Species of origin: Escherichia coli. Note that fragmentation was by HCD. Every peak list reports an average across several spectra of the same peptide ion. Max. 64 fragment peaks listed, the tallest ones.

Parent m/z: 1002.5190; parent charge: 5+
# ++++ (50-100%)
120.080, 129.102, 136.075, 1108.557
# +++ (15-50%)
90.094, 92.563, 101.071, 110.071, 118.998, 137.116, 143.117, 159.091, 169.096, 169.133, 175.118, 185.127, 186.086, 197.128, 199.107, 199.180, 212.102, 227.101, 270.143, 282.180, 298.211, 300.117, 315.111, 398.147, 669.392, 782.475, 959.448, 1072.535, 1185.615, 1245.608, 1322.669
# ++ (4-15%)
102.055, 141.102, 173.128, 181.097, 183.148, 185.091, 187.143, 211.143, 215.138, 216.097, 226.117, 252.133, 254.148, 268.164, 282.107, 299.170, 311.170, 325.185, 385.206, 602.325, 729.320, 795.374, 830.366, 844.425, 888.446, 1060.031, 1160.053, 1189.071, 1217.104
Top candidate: IIAVASNIPSDIVPNC[Carbamidomethyl]TVVDLSGQILCPGFIDQHVHLIGGGGEAGPTTR
Assignment confidence: 90%
Formula: C219H355N61O69S2; Protein's organism: Escherichia coli; Stretches of unproven order: I1-A3, V4-N7, P9-L26, G29-V35, G39-E43, A44-T48
Fragment ions: imm(Q) (101.071), imm(E) (102.055), imm(H) (110.071), imm(F) (120.080), y1 (175.118), a2 (199.180), int(AGP) (226.117), int(PSD-H2O) (282.107), b3 (298.211), int(GQI) (299.170), int(PSD) (300.117), int(VPN) (311.170), int(NIP) (325.185), y6 (602.325), b7 (669.392), b8 (782.475), y11 (959.448), y21 2+ (1060.031), y12 (1072.535), y22 2+ (1108.557), y23 2+ (1160.053), y13 (1185.615), y14 (1322.669)